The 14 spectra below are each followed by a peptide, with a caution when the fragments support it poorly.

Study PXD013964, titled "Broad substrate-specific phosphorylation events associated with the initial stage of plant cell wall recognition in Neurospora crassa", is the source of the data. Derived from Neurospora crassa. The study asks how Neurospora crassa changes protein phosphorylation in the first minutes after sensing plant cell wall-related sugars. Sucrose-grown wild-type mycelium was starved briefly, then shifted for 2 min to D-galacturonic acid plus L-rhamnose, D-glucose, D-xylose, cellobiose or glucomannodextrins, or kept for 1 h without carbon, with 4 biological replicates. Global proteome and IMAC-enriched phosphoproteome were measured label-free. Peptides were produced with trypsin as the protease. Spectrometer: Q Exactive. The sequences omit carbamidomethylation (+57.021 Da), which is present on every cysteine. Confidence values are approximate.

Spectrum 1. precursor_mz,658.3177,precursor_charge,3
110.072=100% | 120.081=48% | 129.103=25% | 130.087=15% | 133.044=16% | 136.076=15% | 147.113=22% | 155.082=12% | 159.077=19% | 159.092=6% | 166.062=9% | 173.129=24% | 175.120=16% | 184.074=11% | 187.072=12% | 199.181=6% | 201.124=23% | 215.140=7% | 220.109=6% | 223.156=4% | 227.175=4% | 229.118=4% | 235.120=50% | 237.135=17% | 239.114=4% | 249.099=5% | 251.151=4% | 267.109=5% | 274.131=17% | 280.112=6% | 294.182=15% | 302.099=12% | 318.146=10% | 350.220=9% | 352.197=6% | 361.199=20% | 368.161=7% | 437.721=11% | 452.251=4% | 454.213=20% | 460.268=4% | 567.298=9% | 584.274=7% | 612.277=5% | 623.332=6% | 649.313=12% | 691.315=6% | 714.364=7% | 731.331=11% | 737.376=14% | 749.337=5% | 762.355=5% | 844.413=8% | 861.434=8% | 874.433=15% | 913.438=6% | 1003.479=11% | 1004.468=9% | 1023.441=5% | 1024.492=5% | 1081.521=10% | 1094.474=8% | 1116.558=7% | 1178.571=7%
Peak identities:
175.12  y1
361.20  y2
691.32  y5
762.36  y6
1023.44  y8
1094.47  y9
187.07  b2
302.10  b3
159.08  a2
352.20  internal ITH
110.07  Imm-H
133.04  Imm-C(cam)
159.09  Imm-W
Suggested sequence: DADIITHIATCASQDWR
Confidence: 0.90
Explained intensity: 28% | Bonds covered: 8 of 16 | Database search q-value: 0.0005 | Residues whose order the peaks leave open: D1-A2, I4-I8, T10-C11, S13-D15

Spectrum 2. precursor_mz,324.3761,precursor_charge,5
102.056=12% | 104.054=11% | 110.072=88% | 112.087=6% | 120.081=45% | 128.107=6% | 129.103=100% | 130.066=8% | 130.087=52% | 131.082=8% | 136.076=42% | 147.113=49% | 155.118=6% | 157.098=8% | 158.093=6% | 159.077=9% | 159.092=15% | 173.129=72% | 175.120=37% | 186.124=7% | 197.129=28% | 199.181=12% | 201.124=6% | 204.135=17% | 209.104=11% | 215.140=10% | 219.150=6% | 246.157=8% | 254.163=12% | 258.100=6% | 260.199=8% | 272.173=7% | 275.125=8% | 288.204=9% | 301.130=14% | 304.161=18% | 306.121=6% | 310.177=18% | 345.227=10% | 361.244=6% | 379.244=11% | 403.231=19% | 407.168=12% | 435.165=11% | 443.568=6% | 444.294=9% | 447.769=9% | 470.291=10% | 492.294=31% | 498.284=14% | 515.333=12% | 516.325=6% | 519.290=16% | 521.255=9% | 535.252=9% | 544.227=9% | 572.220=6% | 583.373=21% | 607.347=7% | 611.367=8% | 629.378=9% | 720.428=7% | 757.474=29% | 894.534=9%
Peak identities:
147.11  y1
260.20  y2
204.14  y3++
757.47  y6
379.24  y6++
894.53  y7
447.77  y7++
159.08  b2
129.10  y1-H2O
130.09  y1-NH3
131.08  a2
498.28  internal PRPF
611.37  internal PRPFI
102.06  Imm-E
110.07  Imm-H
112.09  Imm-R-NH3
120.08  Imm-F
Suggested sequence: ASLEDAHHPRPFIK
Confidence: 0.90
Explained intensity: 43% | Bonds covered: 6 of 13 | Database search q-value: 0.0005 | Residues whose order the peaks leave open: A1-S2, L3-H7, P9-P11

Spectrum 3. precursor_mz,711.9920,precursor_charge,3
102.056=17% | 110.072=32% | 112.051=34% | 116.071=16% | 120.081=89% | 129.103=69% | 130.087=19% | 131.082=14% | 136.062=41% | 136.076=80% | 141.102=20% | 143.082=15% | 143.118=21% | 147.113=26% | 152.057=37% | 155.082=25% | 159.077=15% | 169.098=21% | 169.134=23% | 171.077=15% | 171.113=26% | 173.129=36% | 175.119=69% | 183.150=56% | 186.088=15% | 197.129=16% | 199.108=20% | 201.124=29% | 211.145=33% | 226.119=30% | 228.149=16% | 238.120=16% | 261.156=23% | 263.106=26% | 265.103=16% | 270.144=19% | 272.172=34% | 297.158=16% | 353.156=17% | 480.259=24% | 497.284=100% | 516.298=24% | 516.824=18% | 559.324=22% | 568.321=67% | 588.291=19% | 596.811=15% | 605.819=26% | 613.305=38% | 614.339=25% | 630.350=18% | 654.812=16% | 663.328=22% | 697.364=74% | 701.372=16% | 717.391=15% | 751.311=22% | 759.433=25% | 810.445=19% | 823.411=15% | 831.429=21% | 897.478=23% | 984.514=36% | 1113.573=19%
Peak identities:
175.12  y1
497.28  y5
568.32  y6
697.36  y7
810.45  y8
897.48  y9
984.51  y10
228.15  b2
480.26  y5-NH3
751.31  b7-H3PO4
226.12  internal APG
102.06  Imm-E
Suggested sequence: RASSS(+79.97)S(+79.97)ITSISSIEAPGPAR
Confidence: 0.15
Not ruled out: RASS(+79.97)SS(+79.97)ITSISSIEAPGPAR, probability 0.10; RAS(+79.97)SSS(+79.97)ITSISSIEAPGPAR, probability 0.10; RASS(+79.97)S(+79.97)SITSISSIEAPGPAR, probability 0.10
Positional isomers that this scan does not fully resolve.

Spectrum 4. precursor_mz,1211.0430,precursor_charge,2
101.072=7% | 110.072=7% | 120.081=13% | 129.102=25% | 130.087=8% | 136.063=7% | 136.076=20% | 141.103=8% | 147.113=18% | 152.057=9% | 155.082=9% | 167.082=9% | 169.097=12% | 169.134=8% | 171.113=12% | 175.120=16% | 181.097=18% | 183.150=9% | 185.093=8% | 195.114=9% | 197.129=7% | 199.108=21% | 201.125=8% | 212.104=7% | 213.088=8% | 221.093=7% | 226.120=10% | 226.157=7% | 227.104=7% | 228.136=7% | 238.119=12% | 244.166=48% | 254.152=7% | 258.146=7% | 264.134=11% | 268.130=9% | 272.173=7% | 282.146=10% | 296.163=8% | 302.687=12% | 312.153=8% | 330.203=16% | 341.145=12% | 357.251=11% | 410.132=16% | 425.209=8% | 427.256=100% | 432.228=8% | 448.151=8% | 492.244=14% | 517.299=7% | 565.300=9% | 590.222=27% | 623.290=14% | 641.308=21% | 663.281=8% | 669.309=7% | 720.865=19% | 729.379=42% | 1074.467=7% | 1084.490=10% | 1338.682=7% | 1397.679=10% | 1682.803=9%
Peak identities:
147.11  y1
517.30  y4
729.38  y6
1074.47  y9
1397.68  y12
1682.80  y15
410.13  b3
129.10  y1-H2O
130.09  y1-NH3
258.15  y2-H2O
312.15  b3-H3PO4
590.22  b5-H2O
201.13  a2
341.15  internal PDQ
669.31  internal PLLDDD
101.07  Imm-Q
Suggested sequence: LDT(+79.97)PTMPSTPLLDDDPDQLEK
Confidence: 0.90
Explained intensity: 26% | Bonds covered: 7 of 20 | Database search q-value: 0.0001 | Residues whose order the peaks leave open: L1-T3, P4-M6, P7-T9, P10-L12, P16-D17, Q18-E20

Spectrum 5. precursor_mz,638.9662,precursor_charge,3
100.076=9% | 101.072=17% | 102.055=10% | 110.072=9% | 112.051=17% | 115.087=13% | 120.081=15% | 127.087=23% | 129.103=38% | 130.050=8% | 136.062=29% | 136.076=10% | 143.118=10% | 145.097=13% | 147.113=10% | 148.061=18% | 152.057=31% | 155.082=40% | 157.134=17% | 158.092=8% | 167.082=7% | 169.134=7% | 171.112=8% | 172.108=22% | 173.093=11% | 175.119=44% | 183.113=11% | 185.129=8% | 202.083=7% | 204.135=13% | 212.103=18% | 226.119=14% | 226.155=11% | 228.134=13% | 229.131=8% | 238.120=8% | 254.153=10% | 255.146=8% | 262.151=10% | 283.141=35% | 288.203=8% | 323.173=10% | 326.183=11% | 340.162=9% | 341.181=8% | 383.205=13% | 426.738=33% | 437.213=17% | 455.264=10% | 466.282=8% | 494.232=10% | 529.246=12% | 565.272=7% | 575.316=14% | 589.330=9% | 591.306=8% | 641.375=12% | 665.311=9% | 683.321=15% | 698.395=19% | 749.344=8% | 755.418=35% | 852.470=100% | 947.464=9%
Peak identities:
175.12  y1
288.20  y2
641.38  y5
698.40  y6
755.42  y7
852.47  y8
426.74  y8++
158.09  y1-NH3
254.15  b3-H2O
341.18  b4-H3PO4
529.25  b6-H3PO4
683.32  b8-H3PO4
212.10  internal GPG
283.14  internal PGQ
340.16  internal GPGQ
437.21  internal PGPGQ
565.27  internal PGGPQQ
101.07  Imm-Q
Suggested sequence: ASLS(+79.97)MGPGPGQPGGPQQIR
Confidence: 0.55
Not ruled out: AS(+79.97)LSMGPGPGQPGGPQQIR, probability 0.45
Positional isomers that this scan does not fully resolve.

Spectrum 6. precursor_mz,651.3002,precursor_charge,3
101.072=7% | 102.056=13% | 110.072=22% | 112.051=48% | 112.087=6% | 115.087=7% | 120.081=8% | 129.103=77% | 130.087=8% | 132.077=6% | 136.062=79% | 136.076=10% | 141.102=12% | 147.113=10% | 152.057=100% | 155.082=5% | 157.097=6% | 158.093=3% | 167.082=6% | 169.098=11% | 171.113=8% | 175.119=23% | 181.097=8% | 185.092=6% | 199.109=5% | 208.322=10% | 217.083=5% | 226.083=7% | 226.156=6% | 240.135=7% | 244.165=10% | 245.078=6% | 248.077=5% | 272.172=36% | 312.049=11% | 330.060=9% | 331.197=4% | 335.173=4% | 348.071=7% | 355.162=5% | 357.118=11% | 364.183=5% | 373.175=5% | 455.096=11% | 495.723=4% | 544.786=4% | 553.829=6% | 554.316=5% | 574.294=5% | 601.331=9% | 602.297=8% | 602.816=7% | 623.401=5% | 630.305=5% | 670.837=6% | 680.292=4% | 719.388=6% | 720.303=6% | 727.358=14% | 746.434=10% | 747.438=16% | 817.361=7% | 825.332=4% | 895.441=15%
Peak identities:
175.12  y1
272.17  y2
825.33  y7
245.08  b2
373.18  b3
158.09  y1-NH3
630.31  y6-H3PO4
727.36  y7-H3PO4
364.18  y7-H3PO4++
895.44  y9-H3PO4
355.16  b3-H2O
217.08  a2
102.06  Imm-E
112.09  Imm-R-NH3
Suggested sequence: DEKEDTLKPAPTMGS(+79.97)PR
Confidence: 0.85
Not ruled out: DEKEDTLKPAPT(+79.97)MGSPR, probability 0.05
Positional isomers that this scan does not fully resolve.
Explained intensity: 18% | Bonds covered: 5 of 16 | Residues whose order the peaks leave open: D1-E2, E4-A10, P11-S15

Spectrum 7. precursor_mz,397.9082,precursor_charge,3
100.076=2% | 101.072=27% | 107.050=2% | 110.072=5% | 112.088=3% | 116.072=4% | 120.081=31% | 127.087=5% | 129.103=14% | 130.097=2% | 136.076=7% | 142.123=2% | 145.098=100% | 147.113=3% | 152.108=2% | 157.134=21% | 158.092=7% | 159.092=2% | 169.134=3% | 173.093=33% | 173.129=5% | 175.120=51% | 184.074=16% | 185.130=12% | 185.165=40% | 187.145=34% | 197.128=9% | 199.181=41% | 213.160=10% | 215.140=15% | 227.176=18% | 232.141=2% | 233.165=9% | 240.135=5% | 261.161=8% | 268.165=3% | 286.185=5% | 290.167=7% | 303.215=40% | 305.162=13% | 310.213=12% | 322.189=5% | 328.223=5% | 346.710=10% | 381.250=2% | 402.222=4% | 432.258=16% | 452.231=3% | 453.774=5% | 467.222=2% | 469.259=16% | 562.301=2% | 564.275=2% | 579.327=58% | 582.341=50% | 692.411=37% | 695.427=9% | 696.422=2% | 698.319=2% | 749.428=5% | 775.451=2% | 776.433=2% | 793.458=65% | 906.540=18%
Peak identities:
175.12  y1
303.22  y2
152.11  y2++
432.26  y3
579.33  y4
290.17  y4++
692.41  y5
346.71  y5++
793.46  y6
906.54  y7
453.77  y7++
173.09  b2
158.09  y1-NH3
286.19  y2-NH3
562.30  y4-NH3
775.45  y6-H2O
776.43  y6-NH3
268.17  b3-H2O
381.25  b4-H2O
145.10  a2
157.13  internal AL-CO
185.13  internal AL
187.15  internal LT-CO
197.13  internal LT-H2O
199.18  internal LL-CO
215.14  internal LT
227.18  internal LL
233.17  internal LF-CO
261.16  internal LF
310.21  internal LLT-H2O
328.22  internal LLT
112.09  Imm-R-NH3
120.08  Imm-F
Suggested sequence: TALLTLFEKR
Confidence: 0.99
Explained intensity: 72% | Bonds covered: 8 of 9 | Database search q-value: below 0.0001 | Residues whose order the peaks leave open: T1-A2

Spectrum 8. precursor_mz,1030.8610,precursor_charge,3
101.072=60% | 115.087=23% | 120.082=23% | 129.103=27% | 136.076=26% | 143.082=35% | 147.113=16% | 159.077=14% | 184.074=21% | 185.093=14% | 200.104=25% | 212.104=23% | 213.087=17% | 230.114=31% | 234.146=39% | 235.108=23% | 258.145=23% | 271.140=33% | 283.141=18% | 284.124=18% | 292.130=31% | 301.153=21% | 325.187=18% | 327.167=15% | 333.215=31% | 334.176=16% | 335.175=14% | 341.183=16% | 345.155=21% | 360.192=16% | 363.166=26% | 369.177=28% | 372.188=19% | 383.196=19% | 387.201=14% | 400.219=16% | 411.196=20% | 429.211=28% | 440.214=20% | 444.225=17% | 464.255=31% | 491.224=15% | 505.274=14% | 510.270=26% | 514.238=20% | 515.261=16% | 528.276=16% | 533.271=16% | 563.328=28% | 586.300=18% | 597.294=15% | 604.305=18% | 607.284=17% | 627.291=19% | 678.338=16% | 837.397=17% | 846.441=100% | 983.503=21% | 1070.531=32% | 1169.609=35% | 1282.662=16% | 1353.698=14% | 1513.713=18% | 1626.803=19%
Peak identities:
147.11  y1
234.15  y2
333.22  y3
464.26  y4
563.33  y5
678.34  y6
846.44  y8
983.50  y9
1070.53  y10
1169.61  y11
1282.66  y12
1353.70  y13
143.08  b2
271.14  b3
372.19  b4
429.21  b5
528.28  b6
129.10  y1-H2O
411.20  b5-H2O
510.27  b6-H2O
597.29  b7-H2O
115.09  a2
159.08  internal TG
200.10  internal AQ
212.10  internal QT-H2O
230.11  internal QT
235.11  internal SF
258.15  internal TGV
283.14  internal AQT-H2O
284.12  internal PAD
292.13  internal AGY
301.15  internal AQT
334.18  internal VSF
363.17  internal AGYA
383.20  internal PADV
444.23  internal GILC
514.24  internal PADVM
101.07  Imm-Q
120.08  Imm-F
136.08  Imm-Y
Suggested sequence: AAQTGVSFVAGYAAGILCAIVSHPADVMVSK
Confidence: 0.99
Explained intensity: 72% | Bonds covered: 17 of 30 | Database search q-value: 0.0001 | Residues whose order the peaks leave open: S7-C18, P24-A25

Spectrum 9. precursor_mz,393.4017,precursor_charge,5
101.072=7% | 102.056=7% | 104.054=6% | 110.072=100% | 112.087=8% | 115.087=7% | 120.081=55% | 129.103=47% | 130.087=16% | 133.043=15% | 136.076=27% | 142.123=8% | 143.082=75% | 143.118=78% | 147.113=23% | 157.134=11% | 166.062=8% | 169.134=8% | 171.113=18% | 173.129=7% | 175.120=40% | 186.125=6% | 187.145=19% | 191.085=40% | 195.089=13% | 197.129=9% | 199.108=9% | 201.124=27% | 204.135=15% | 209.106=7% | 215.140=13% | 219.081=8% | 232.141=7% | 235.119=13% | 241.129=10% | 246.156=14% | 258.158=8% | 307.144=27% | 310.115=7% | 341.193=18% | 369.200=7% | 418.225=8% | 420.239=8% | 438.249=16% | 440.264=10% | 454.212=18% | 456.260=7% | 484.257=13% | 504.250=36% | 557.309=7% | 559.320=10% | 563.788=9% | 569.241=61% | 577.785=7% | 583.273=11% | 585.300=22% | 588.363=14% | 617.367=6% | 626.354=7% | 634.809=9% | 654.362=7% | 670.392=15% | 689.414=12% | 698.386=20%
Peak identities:
147.11  y1
204.14  y2
341.19  y3
438.25  y4
171.11  b2
654.36  b6
129.10  y1-H2O
130.09  y1-NH3
186.13  y2-H2O
420.24  y4-H2O
369.20  b7-H2O++
143.12  a2
310.12  internal HGD
102.06  Imm-E
110.07  Imm-H
112.09  Imm-R-NH3
120.08  Imm-F
Suggested sequence: GLTRPETIHGDFNSPHGK
Confidence: 0.90
Explained intensity: 37% | Bonds covered: 6 of 17 | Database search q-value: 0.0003 | Residues whose order the peaks leave open: G1-L2, T3-E6, T7-S14

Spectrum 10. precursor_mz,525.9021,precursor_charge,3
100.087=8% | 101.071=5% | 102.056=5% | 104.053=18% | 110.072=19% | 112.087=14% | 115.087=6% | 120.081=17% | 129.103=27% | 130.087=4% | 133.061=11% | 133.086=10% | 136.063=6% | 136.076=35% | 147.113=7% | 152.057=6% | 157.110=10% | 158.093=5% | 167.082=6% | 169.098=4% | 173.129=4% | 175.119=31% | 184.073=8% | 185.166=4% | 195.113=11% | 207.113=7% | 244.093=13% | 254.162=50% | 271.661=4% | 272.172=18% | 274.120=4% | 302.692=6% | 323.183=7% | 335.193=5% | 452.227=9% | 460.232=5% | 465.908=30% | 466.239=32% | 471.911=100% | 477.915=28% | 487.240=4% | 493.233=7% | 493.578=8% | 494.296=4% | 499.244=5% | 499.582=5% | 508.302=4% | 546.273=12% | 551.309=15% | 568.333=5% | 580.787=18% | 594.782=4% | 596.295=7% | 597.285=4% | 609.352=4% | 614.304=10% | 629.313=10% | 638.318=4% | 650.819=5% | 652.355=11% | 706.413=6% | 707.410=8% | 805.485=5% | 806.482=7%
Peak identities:
175.12  y1
272.17  y2
254.16  b2
157.11  y1-H2O
158.09  y1-NH3
568.33  y5-CH4SO
323.18  b3-H3PO4
614.30  b6-H3PO4
104.05  Imm-M
112.09  Imm-R-NH3
120.08  Imm-F
Suggested sequence: RPS(+79.97)FGSMTGM(+15.99)RPR
Confidence: 0.50
Not ruled out: RPSFGS(+79.97)MTGM(+15.99)RPR, probability 0.25; RPSFGSMT(+79.97)GM(+15.99)RPR, probability 0.10; RPSFGSM(+15.99)T(+79.97)GMRPR, probability 0.10
Positional isomers that this scan does not fully resolve.

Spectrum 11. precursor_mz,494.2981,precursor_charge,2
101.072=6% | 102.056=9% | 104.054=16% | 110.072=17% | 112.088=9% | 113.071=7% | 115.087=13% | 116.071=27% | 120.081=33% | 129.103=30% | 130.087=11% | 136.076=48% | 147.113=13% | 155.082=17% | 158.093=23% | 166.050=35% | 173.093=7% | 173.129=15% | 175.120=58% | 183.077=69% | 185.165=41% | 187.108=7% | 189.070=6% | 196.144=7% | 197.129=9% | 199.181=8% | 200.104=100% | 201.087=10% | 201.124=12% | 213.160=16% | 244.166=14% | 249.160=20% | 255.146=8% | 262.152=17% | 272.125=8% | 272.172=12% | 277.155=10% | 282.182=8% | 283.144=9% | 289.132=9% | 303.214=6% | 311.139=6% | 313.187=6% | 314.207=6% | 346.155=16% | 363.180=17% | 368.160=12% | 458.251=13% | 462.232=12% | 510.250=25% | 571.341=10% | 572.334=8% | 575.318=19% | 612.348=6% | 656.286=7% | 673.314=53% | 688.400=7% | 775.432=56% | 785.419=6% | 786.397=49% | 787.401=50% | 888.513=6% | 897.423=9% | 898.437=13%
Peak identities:
175.12  y1
262.15  y2
462.23  y4
575.32  y5
688.40  y6
775.43  y7
888.51  y8
213.16  b2
158.09  y1-NH3
282.18  b3-H2O
185.17  a2
314.21  internal LSI
102.06  Imm-E
112.09  Imm-R-NH3
Suggested sequence: VLSILAESR
Confidence: 0.99
Explained intensity: 24% | Bonds covered: 7 of 8 | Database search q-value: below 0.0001 | Residues whose order the peaks leave open: A6-E7

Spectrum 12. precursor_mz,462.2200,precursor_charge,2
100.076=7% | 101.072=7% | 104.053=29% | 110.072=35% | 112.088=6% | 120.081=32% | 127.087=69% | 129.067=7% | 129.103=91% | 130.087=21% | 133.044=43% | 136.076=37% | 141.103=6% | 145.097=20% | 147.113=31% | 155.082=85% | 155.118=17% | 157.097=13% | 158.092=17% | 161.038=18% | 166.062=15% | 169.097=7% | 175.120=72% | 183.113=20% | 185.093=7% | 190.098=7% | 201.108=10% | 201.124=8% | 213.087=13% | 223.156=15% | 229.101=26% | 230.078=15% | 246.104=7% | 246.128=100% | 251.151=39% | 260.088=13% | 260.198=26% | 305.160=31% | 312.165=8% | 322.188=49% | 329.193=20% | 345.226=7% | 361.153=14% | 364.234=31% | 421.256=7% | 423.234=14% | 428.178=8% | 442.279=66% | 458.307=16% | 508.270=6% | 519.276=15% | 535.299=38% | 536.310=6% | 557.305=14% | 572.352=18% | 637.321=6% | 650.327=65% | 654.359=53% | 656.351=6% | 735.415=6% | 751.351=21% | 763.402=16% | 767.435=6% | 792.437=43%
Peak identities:
175.12  y1
322.19  y2
421.26  y3
535.30  y4
650.33  y5
158.09  y1-NH3
305.16  y2-NH3
133.04  a1
246.13  a2
361.15  a3
112.09  Imm-R-NH3
120.08  Imm-F
Suggested sequence: CLDNVFR
Confidence: 0.90
Explained intensity: 30% | Bonds covered: 5 of 6 | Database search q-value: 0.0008 | Residues whose order the peaks leave open: C1-L2

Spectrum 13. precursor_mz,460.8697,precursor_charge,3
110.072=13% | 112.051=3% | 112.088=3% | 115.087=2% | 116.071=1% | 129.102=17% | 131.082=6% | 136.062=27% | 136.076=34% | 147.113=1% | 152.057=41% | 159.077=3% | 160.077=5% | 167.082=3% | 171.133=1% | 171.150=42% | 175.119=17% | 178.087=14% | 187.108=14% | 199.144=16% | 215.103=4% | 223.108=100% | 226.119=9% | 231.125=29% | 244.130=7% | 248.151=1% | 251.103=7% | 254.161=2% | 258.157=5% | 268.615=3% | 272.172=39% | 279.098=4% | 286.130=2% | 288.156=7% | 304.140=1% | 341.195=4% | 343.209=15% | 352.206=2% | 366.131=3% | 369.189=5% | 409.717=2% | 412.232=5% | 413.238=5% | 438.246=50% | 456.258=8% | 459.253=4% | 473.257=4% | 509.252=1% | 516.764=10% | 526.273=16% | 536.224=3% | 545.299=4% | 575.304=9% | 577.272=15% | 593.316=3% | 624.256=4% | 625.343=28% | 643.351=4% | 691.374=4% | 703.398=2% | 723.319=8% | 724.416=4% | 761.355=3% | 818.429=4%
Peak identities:
175.12  y1
272.17  y2
536.22  y4
268.62  y4++
251.10  b2
366.13  b3
254.16  y2-H2O
341.20  y3-H3PO4
438.25  y4-H3PO4
575.30  y5-H3PO4
288.16  y5-H3PO4++
703.40  y6-H3PO4
352.21  y6-H3PO4++
818.43  y7-H3PO4
409.72  y7-H3PO4++
459.25  y8-H3PO4++
516.76  y9-H3PO4++
223.11  a2
187.11  internal DV-CO
215.10  internal DV
244.13  internal DK
279.10  internal YD
110.07  Imm-H
112.09  Imm-R-NH3
136.08  Imm-Y
Suggested sequence: SYDVDKHPS(+79.97)PR
Confidence: 0.98
Explained intensity: 49% | Bonds covered: 5 of 10 | Residues whose order the peaks leave open: S1-Y2, V4-H7, P8-S9

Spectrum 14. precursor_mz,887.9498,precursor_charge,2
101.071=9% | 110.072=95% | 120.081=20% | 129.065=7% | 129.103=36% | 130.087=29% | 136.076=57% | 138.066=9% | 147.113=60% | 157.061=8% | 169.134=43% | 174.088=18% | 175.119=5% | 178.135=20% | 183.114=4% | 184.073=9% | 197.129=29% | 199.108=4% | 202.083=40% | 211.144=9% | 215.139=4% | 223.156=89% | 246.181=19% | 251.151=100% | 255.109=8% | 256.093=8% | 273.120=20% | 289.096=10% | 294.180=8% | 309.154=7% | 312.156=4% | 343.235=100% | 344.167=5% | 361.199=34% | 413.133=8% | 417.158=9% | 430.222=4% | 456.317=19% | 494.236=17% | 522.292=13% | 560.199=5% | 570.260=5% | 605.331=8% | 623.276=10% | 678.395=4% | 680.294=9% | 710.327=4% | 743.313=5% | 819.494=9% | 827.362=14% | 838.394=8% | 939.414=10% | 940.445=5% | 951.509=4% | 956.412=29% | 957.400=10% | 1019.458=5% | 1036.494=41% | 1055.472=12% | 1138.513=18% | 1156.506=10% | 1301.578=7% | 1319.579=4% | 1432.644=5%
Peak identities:
147.11  y1
246.18  y2
343.24  y3
456.32  y4
819.49  y7
251.15  b2
494.24  b4
623.28  b5
680.29  b6
827.36  b7
956.41  b8
1055.47  b9
1156.51  b10
1319.58  b11
129.10  y1-H2O
130.09  y1-NH3
361.20  b3-H2O
1138.51  b10-H2O
570.26  b10-NH3++
1301.58  b11-H2O
223.16  a2
169.13  internal PV-CO
197.13  internal PV
211.14  internal LP
101.07  Imm-Q
110.07  Imm-H
120.08  Imm-F
136.08  Imm-Y
Suggested sequence: HLQDEGFEVTYLPVK
Confidence: 0.99
Explained intensity: 72% | Bonds covered: 12 of 14 | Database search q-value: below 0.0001 | Residues whose order the peaks leave open: H1-L2, Q3-D4